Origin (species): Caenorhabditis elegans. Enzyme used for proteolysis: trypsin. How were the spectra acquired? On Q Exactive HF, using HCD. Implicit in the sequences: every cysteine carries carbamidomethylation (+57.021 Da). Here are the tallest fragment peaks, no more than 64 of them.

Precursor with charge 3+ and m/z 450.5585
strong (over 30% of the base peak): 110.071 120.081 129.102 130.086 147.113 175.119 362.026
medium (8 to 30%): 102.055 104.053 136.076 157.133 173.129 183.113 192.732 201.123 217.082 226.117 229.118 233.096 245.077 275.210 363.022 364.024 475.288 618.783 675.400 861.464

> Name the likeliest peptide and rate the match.
LDEMDASLAEKK - 99%

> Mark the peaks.
| m/z | ion |
|---|---|
| 102.06 | imm(E) |
| 104.05 | imm(M) |
| 129.10 | y1-H2O |
| 130.09 | y1-NH3 |
| 147.11 | y1 |
| 201.12 | a2 |
| 229.12 | b2 |
| 275.21 | y2 |
| 475.29 | y4 |
| 618.78 | y11²⁺ |
| 675.40 | y6 |
| 861.46 | y8 |